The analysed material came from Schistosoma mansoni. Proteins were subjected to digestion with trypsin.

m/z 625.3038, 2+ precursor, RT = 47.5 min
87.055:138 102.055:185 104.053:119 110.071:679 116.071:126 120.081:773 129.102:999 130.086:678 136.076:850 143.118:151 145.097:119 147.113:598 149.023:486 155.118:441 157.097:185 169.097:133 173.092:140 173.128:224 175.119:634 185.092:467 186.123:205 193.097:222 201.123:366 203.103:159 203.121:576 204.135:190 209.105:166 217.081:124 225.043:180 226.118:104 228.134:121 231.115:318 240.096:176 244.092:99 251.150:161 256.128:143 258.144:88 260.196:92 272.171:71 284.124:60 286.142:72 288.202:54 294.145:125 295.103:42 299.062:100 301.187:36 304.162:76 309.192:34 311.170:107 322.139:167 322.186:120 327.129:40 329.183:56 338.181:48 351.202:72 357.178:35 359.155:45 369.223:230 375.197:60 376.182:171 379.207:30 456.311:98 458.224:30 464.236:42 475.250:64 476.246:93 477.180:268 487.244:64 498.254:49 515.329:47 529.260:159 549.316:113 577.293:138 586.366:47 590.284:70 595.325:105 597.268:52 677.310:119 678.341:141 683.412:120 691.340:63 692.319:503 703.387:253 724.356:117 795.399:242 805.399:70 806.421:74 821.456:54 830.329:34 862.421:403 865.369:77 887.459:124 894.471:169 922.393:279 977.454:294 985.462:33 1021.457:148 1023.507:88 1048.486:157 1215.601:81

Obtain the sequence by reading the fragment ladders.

Given a precursor m/z of 625.3038 and a charge of 2+, the neutral mass equals 1248.593 Da.

y ladder (C-terminus first), start = water + proton (19.018):
y1 175.119: +156.101 = R
y2 272.171: +97.052 = P
y3 369.223: +97.052 = P
y4 529.260: +160.037 = C(+57.02)
y5 692.319: +163.059 = Y
y6 805.399: +113.080 = L/I
y7 862.421: +57.022 = G
Beyond the last y ion, up to the whole peptide (MH+): 387.18 = unidentified residues

Result: [387.18 Da]GLYC[Carbamidomethyl]PPR, incomplete where a mass is shown. I and L are not distinguished.

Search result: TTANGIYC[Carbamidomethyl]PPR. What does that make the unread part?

387.18 Da is TTAN, whose residues add up to 387.175.
The peptide's calculated mass is 1248.592 Da.

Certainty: near certain, 99%
Labelled peaks: [(136.076, "imm. Y"), (175.119, "y1"), (692.319, "y5"), (185.092, "b2-H2O"), (862.421, "y7"), (369.223, "y3"), (203.103, "b2"), (529.260, "y4"), (256.128, "b3-H2O"), (87.055, "imm. N"), (272.171, "y2"), (805.399, "y6")]
Likely also present: VMVGGMSDVNDK, 2+, precursor 626.29. Ions: y1 147.113, b2 231.115, y3 376.182, y4 475.250, y6 677.310, y8 865.369, y9 922.393, y10 1021.457